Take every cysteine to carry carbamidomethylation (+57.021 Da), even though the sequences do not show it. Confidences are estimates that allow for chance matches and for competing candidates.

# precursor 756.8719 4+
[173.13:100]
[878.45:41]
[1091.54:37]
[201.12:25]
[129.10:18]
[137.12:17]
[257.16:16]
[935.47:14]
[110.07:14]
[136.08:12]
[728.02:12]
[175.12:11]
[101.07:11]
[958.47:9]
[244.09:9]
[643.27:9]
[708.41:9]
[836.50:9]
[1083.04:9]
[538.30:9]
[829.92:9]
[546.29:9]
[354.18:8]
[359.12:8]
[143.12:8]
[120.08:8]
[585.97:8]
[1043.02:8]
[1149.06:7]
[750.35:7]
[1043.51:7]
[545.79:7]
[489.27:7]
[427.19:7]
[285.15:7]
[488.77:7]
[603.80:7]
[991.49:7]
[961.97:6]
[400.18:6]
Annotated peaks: 175.12 y1 +R | 538.30 y4 +YVT | 708.41 y6 +GI | 836.50 y7 +K | 829.92 y14 2+ | 878.45 y15 2+ +P | 585.97 y15 3+ | 935.47 y16 2+ +N | 1043.02 y18 2+ +SQ | 1091.54 y19 2+ +P | 1149.06 y20 2+ +D | 201.12 b2 +SI | 1083.04 y19-NH3 2+ | 354.18 b5-H2O | 173.13 a2 | 244.09 internal DQ | 285.15 internal IGGG | 359.12 internal DQD | 427.19 internal PSQN | 101.07 Q immonium | 120.08 F immonium | 136.08 Y immonium
Proposed peptide: SIGGGIDQDPSQNPFSEDKTDKGIYVTR - fairly confident
Mods: none
Elemental formula: C129H202N36O48
Calculated monoisotopic mass: 3023.4472 Da
Precursor mass error: +3.7 ppm
Bond coverage: 11 of 27
Protein's organism: Homo sapiens
Order not shown by the fragments: S1-I2, G3-Q8, S11-Q12, F15-D21, G23-I24, Y25-T27

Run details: The specimen is from Homo sapiens. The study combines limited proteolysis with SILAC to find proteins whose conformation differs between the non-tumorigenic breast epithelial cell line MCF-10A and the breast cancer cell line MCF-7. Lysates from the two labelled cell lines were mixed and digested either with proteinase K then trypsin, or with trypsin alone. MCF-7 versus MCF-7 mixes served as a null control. Recorded for this sample: strain: MCF-7; material: cell lysate; method: SILAC, Q Exactive; silac pair: MCF-7 vs MCF-7 control. MS/MS fragmentation: HCD.